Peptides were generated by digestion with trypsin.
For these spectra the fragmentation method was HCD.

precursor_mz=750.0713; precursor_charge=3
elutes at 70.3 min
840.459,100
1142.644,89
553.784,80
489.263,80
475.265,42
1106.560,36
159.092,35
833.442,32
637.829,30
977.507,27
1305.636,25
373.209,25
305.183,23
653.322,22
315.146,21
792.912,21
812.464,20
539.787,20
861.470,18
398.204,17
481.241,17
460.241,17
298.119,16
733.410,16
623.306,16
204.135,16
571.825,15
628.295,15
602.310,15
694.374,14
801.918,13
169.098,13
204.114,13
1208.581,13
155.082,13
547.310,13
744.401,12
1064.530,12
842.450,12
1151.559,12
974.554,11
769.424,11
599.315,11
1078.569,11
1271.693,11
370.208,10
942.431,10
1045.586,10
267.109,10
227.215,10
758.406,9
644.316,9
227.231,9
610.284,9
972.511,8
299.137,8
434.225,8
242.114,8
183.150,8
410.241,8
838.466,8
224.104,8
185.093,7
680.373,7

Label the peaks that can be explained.
204.135: y2
305.183: y3
434.225: y4
547.310: y5
733.410: y7
861.470: y8
974.554: y9
1045.586: y10
1142.644: y11
571.825: y11^2
1271.693: y12
599.315: b5
769.424: b7
840.459: b8
489.263: b9^2
1106.560: b10
553.784: b10^2
602.310: b11^2
637.829: b12^2
694.374: b13^2
758.406: b14^2
801.918: b15^2
972.511: b18^2
792.912: b15-H2O^2
842.450: b16-H2O^2
812.464: a8
1078.569: a10
744.401: p-NH3^3
169.098: int. PA
267.109: int. HE
410.241: int. PAIQ

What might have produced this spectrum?
RLEAELGAHEPAIQSVLETGK
Certainty: 99%

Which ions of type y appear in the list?
y2, y3, y4, y5, y7, y8, y9, y10, y11 and y12.

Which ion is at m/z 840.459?
Assignment for m/z 840.459: b8, i.e. the first 8 residues (RLEAELGA), charge 1+.

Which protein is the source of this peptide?
Spectrin alpha chain, non-erythrocytic 1 (sptan1, A0A8M9PQF2), residues 1816 to 1836.

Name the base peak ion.
At m/z 840.459 the ion is b8, which denotes the first 8 residues (RLEAELGA), charge 1+.